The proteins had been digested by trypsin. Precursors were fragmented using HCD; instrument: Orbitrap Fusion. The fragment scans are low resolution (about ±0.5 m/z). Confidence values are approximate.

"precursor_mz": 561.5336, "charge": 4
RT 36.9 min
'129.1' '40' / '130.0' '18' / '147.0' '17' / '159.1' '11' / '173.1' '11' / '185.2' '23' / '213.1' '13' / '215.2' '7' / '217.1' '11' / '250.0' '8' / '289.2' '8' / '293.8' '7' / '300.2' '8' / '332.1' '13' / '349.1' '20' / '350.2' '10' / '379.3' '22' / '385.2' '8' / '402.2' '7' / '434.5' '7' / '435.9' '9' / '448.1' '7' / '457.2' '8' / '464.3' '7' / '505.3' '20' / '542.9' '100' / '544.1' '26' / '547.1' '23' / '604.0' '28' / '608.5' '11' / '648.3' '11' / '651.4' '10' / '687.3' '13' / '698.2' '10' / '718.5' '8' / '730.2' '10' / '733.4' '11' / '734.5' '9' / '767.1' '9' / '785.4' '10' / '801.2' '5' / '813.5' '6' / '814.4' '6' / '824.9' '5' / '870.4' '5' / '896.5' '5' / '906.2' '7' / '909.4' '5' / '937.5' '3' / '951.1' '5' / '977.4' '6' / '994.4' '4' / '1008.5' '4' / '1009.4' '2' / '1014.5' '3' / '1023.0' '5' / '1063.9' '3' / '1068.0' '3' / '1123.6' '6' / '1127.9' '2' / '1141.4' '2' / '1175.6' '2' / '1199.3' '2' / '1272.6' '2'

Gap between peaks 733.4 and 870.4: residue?
It works out to 137.0, which fits histidine (H) (residue mass 137.1).

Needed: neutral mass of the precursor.
The value is 2242.105 Da, the product of (m/z − 1.00728) and 4.

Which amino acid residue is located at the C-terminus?
Lysine, symbol K.

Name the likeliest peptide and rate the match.
AHRLLGHWEDSAHDLAIACK [99%]

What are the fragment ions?
y1 147.0; y2 250.0; y5 505.3; y7 733.4; y8 870.4; y8(2+) 435.9; y12 1272.6; y13(2+) 730.2; b6 648.3; b7 785.4; b10(2+) 608.5; b12(2+) 687.3; b14(2+) 813.5; b14(3+) 542.9; b16(3+) 604.0; y1-18 129.1; b16-18(2+) 896.5; immonium W 159.1

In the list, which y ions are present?
y1, y2, y5, y7, y8, y12 and y13.

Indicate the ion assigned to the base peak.
The annotation at m/z 542.9 is b14(3+), which stands for the first 14 residues (AHRLLGHWEDSAHD), charge 3+.

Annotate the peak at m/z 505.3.
m/z 505.3 is due to y5, that is, the last 5 residues (AIACK), charge 1+.